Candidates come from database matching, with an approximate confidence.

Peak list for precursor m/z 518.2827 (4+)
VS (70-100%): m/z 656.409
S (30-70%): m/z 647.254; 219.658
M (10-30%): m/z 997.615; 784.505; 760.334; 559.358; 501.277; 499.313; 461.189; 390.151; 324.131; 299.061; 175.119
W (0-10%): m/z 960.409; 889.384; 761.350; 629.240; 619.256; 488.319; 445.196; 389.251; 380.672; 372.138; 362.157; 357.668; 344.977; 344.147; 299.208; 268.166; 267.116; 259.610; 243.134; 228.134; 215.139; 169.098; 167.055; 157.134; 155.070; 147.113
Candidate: (+27.99)-HSHAGELEALGGVKPAVLTR
ID confidence: more likely than not
Also possible: HS(+27.99)HAGELEALGGVKPAVLTR (less likely)
Peak labels for the leading candidate:
* 169.098 = internal PA
* 175.119 = y1+
* 215.139 = internal LT
* 228.134 = internal LGG
* 243.134 = internal EL
* 259.610 = b5++
* 268.166 = internal PAV
* 324.131 = b6++
* 362.157 = a3+
* 372.138 = b3-H2O+
* 380.672 = b7++
* 389.251 = y3+
* 390.151 = b3+
* 445.196 = b8++
* 461.189 = b4+
* 488.319 = y4+
* 499.313 = y10++
* 559.358 = y5+
* 619.256 = a6+
* 629.240 = b6-H2O+
* 647.254 = b6+
* 656.409 = y6+
* 760.334 = b7+
* 784.505 = y7+
* 889.384 = b8+
* 960.409 = b9+
* 997.615 = y10+

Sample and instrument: Proteins were cut into peptides with trypsin. Instrument = Q Exactive HF; fragmentation = HCD.